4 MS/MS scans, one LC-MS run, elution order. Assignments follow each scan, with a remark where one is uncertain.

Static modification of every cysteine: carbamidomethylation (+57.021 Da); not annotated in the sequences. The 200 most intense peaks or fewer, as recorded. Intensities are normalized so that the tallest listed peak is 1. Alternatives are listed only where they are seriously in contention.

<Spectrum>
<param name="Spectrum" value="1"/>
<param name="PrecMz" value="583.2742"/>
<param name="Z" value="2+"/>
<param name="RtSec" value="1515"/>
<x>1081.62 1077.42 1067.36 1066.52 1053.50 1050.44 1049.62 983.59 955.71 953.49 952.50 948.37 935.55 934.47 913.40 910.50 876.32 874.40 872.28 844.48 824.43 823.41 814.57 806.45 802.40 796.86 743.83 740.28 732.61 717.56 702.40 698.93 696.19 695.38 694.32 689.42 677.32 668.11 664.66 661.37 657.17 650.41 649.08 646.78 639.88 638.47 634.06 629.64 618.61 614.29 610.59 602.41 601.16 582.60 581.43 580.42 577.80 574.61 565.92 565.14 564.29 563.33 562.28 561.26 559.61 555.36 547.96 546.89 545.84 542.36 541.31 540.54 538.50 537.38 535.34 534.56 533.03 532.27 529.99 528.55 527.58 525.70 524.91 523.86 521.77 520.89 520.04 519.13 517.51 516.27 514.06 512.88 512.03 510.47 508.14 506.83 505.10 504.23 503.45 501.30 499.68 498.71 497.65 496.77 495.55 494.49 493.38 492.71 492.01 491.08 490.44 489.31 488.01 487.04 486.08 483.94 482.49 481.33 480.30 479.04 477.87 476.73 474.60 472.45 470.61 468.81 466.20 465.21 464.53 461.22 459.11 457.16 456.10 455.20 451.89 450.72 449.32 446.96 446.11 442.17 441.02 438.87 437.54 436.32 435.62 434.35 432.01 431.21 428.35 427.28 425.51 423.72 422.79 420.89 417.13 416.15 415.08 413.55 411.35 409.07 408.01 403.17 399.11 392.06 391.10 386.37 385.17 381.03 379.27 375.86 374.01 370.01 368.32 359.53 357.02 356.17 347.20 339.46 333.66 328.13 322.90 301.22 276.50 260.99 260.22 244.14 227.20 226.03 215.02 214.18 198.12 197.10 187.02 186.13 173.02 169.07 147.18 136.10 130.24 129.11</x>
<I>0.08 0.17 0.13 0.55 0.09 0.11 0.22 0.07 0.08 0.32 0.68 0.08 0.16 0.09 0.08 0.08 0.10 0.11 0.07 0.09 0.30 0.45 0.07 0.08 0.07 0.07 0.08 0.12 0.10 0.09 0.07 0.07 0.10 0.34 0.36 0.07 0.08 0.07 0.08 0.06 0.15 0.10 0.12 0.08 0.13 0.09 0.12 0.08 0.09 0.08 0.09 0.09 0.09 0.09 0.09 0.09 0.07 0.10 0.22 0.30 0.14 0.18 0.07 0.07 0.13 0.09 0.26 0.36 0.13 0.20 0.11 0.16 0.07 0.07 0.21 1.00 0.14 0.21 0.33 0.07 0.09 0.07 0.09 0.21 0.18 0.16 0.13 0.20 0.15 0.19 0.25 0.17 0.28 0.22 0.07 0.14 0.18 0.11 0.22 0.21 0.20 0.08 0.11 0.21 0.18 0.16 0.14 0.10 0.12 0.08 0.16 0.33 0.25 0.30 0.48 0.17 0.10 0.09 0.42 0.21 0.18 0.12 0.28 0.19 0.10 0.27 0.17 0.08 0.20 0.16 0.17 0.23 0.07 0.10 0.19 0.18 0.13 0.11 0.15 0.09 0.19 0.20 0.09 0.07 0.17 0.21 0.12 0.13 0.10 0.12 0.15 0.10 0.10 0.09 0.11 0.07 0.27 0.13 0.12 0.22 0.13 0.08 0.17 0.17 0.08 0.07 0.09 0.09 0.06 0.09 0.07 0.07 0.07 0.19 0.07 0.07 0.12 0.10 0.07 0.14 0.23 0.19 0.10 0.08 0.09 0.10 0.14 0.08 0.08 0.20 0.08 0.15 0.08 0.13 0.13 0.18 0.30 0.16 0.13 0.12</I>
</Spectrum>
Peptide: VNEEMESSLK
Estimated probability: 0.90
Explained intensity: 15%; Bonds covered: 9 of 9; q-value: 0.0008; Residues whose order the peaks leave open: none
Peak labels: {"129.11": "y1-H2O", "147.18": "y1", "186.13": "a2", "197.10": "b2-NH3", "214.18": "b2", "260.22": "y2", "347.20": "y3", "434.35": "y4", "455.20": "b4-NH3", "563.33": "y5", "694.32": "y6", "802.40": "b7-NH3", "823.41": "y7", "824.43": "y7 M+1", "952.50": "y8", "953.49": "y8 M+1", "1066.52": "y9", "1067.36": "y9 M+1"}

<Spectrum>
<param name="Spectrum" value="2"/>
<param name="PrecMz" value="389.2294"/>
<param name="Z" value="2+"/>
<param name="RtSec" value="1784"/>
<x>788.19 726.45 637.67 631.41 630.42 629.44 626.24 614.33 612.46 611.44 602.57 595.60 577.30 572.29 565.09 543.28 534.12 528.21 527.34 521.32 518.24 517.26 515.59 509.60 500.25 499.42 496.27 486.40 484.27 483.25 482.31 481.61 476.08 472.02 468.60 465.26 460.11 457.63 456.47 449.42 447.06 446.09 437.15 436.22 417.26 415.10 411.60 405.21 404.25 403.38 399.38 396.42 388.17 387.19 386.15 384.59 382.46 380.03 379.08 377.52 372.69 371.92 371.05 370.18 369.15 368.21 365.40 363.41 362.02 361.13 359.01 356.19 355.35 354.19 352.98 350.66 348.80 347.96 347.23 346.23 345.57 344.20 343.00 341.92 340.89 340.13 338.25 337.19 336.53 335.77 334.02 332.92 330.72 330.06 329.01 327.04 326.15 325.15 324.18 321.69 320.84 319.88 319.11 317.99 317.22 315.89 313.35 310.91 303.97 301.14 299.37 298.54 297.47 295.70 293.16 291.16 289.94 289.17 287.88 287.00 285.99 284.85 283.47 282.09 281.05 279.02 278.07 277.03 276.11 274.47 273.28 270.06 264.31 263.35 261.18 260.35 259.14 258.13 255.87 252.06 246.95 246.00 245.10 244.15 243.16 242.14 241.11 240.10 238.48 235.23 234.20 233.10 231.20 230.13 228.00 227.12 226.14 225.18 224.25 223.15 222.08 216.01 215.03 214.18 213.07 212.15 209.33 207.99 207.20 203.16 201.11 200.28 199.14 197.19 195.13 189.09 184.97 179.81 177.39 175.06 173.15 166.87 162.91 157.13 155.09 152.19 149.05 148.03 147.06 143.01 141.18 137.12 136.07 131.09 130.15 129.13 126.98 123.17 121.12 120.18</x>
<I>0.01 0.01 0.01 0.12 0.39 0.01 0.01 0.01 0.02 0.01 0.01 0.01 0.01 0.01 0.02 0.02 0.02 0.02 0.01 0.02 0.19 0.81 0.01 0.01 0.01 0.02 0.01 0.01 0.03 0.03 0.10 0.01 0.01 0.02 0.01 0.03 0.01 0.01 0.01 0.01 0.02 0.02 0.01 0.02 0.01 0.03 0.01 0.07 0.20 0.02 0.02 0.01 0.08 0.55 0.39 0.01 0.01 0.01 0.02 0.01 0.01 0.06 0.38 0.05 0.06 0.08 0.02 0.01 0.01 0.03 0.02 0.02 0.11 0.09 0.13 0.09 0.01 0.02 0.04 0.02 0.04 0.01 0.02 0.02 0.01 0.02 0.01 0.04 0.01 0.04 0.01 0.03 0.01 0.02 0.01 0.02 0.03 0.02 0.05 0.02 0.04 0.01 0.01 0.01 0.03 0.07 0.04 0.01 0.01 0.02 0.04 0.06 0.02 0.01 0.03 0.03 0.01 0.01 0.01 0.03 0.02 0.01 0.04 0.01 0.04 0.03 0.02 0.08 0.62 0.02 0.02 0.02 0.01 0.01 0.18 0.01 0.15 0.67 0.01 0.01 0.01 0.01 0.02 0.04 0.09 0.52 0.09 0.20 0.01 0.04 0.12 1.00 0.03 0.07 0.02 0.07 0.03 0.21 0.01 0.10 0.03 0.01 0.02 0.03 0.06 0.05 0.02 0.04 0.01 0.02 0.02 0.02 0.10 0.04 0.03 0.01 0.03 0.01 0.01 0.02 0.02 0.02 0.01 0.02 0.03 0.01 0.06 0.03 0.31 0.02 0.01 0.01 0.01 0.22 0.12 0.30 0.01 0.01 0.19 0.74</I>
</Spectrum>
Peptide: none found

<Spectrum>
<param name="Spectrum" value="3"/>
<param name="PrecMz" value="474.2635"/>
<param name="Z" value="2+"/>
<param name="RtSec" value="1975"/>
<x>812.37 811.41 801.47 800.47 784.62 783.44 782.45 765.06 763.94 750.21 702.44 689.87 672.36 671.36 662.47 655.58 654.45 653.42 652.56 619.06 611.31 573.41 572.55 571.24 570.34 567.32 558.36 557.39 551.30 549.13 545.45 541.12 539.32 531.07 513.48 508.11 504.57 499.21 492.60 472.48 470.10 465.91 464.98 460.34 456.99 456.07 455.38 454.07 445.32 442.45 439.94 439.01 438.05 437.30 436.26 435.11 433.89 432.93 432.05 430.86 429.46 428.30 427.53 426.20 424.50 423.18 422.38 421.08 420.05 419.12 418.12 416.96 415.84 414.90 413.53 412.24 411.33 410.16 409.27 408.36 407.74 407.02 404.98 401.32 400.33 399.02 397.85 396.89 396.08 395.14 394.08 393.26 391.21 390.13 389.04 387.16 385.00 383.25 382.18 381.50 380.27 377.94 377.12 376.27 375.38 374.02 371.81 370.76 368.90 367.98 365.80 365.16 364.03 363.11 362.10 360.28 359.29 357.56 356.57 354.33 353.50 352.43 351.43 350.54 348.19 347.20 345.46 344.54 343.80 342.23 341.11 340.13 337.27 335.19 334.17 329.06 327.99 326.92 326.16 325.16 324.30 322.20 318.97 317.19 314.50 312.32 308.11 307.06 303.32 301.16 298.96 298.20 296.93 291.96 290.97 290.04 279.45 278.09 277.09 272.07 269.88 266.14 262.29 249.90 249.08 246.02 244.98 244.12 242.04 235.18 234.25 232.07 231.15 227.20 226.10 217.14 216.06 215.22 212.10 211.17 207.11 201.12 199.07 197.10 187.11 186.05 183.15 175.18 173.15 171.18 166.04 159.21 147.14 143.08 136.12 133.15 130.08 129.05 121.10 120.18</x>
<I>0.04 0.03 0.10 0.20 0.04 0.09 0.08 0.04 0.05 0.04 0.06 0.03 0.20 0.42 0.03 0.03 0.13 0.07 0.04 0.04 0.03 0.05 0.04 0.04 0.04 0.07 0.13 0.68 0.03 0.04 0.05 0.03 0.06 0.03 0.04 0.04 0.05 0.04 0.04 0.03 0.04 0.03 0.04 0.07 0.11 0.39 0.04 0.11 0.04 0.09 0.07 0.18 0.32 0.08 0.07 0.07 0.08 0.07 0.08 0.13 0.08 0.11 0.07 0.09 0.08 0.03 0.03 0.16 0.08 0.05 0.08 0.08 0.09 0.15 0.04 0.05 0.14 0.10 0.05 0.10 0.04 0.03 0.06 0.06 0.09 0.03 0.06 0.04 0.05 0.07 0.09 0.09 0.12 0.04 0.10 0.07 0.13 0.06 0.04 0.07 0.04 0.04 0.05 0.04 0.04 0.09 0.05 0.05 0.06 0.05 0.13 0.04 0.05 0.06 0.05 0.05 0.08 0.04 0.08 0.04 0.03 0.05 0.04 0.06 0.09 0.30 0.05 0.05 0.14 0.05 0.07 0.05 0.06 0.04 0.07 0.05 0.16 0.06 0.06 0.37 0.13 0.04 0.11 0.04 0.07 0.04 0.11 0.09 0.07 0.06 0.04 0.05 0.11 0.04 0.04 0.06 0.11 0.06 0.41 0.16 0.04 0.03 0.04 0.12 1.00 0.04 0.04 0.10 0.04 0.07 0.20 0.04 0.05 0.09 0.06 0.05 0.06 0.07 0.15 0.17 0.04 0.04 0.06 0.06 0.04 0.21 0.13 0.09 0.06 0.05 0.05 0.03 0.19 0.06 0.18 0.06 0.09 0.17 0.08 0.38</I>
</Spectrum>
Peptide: FENPILSK
Estimated probability: 0.98
Explained intensity: 24%; Bonds covered: 7 of 7; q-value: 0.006; Residues whose order the peaks leave open: none
Peak labels: {"147.14": "y1", "234.25": "y2", "249.08": "a2", "277.09": "b2", "279.45": "y5 2+", "347.20": "y3", "391.21": "b3", "460.34": "y4", "557.39": "y5", "558.36": "y5 M+1", "671.36": "y6", "672.36": "y6 M+1", "782.45": "y7-H2O", "783.44": "b7-H2O or y7-NH3", "800.47": "y7"}

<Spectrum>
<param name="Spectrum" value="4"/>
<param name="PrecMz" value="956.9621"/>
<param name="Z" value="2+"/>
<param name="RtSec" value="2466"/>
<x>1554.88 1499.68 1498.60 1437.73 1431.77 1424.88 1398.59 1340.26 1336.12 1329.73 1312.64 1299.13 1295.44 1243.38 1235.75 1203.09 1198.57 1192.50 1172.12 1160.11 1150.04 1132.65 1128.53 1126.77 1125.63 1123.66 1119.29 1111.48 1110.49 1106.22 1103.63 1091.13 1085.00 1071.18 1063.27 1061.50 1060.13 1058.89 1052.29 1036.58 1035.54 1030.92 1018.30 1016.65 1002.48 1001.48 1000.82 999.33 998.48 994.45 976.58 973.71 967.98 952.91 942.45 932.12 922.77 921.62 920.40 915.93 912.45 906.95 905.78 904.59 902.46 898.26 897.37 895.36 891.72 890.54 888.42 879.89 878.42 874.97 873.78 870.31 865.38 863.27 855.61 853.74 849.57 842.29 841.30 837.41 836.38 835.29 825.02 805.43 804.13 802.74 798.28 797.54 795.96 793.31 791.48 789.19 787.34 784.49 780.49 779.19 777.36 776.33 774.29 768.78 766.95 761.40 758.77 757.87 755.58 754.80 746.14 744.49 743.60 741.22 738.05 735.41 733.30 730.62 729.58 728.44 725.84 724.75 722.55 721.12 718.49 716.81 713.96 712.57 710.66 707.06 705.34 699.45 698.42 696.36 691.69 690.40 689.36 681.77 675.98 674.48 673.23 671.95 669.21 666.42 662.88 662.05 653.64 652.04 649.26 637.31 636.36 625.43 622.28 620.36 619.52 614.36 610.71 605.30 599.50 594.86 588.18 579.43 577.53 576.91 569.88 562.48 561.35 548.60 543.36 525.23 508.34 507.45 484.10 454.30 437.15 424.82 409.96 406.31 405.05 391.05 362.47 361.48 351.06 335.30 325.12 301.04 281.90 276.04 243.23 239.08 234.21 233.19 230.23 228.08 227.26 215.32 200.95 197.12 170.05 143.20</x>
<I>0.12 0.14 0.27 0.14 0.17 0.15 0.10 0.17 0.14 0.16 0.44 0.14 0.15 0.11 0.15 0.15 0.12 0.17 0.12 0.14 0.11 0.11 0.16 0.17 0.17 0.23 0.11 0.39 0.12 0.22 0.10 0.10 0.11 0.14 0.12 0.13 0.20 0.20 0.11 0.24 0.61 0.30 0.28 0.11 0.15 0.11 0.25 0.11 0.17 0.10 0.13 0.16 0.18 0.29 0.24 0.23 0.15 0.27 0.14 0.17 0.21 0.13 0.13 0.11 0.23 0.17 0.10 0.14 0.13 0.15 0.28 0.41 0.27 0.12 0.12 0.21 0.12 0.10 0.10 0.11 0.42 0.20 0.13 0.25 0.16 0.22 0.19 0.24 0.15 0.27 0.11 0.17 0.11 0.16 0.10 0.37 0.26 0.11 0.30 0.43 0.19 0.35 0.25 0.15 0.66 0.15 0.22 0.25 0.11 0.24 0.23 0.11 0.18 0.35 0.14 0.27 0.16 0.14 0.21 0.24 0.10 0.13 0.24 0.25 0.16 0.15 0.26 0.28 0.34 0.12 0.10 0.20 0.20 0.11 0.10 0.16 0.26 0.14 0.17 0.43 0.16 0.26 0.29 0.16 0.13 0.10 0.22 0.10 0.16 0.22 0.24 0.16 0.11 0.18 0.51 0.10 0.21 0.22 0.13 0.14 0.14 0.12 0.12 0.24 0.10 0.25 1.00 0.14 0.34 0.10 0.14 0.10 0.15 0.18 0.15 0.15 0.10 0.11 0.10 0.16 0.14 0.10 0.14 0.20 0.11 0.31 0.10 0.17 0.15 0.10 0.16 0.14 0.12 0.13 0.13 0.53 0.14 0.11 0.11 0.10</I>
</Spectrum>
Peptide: EITAGENYFVDLPETSK
Estimated probability: 0.99
Explained intensity: 12%; Bonds covered: 8 of 16; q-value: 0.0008; Protein match: Large ribosomal subunit protein mL101 (rPPR4) (At1g60770, O22714); Residues whose order the peaks leave open: E1-I2, T3-E6, V10-D11, P13-T15, S16-K17
Peak labels: {"215.32": "a2", "234.21": "y2", "243.23": "b2", "454.30": "b5-H2O", "561.35": "y5", "562.48": "y5 M+1", "674.48": "y6", "878.42": "b8", "888.42": "y8", "1035.54": "y9", "1036.58": "y9 M+1", "1198.57": "y10", "1312.64": "y11"}

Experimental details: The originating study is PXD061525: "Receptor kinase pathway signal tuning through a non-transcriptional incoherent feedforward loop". Organism of origin: Arabidopsis thaliana. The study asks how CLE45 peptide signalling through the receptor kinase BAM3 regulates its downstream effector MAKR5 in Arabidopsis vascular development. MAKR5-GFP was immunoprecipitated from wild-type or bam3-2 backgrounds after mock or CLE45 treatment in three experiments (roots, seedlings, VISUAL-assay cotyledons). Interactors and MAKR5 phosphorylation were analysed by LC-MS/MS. Sample conditions: treatment: mock; material: cotyledons (VISUAL assay); time: 30 min treatment; extract: anti-GFP immunoprecipitate, MAKR5 gel band 60-100 kDa. Protease: trypsin. Acquisition instrument: Orbitrap Fusion. The fragment scans are low resolution (about ±0.5 m/z).